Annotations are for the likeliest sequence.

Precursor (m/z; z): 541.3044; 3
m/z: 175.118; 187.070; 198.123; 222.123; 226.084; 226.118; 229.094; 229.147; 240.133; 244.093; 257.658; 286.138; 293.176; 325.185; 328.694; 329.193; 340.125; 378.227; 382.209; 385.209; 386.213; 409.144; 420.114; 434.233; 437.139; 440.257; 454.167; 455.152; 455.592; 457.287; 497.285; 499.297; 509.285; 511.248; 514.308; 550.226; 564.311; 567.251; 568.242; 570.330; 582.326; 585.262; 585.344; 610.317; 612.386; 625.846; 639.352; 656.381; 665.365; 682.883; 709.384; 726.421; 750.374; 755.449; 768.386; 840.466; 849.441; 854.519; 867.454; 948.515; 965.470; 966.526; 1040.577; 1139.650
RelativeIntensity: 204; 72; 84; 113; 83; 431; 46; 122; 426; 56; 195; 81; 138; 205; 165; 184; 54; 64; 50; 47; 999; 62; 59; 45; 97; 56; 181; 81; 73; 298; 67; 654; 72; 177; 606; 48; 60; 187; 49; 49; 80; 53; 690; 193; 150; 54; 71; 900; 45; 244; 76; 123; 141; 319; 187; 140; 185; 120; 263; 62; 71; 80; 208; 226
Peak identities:
* 656.38 = y7
* 328.69 = y7²⁺
* 755.45 = y8 +V
* 378.23 = y8²⁺
* 854.52 = y9 +V
* 1040.58 = y11 +GE
* 1139.65 = y12 +V
* 570.33 = y12²⁺
* 682.88 = y14²⁺ +PQ
* 455.59 = y14³⁺
* 582.33 = b5
* 639.35 = b6 +G
* 768.39 = b7 +E
* 867.45 = b8 +V
* 434.23 = b8²⁺
* 966.53 = b9 +V
* 625.85 = b12²⁺ +QVG
* 240.13 = b2-H2O
* 564.31 = b5-H2O
* 750.37 = b7-H2O
* 849.44 = b8-H2O
* 948.52 = b9-H2O
* 665.37 = b13-H2O²⁺
* 382.21 = int. PQVG
* 385.21 = int. VGEV
Interpretation: EKPQVGEVVQVGPGKA
Reliability: 90%
Elemental formula: C71H120N20O23; Theoretical neutral mass: 1620.8835 Da; Matched intensity: 36%; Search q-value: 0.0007; Peptide ends: one end was not made by the enzyme

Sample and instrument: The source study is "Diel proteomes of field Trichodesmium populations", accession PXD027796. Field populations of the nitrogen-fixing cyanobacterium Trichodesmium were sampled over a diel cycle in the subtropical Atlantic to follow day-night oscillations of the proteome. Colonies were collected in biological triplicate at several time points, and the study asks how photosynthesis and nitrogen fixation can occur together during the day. Recorded for this sample: organism: Trichodesmium; material: colonies of mixed morphology; setting: open ocean surface, subtropical Atlantic; extract: SDS protein extract, tryptic digest. Enzyme used for proteolysis: trypsin. MS instrument: Q Exactive HF.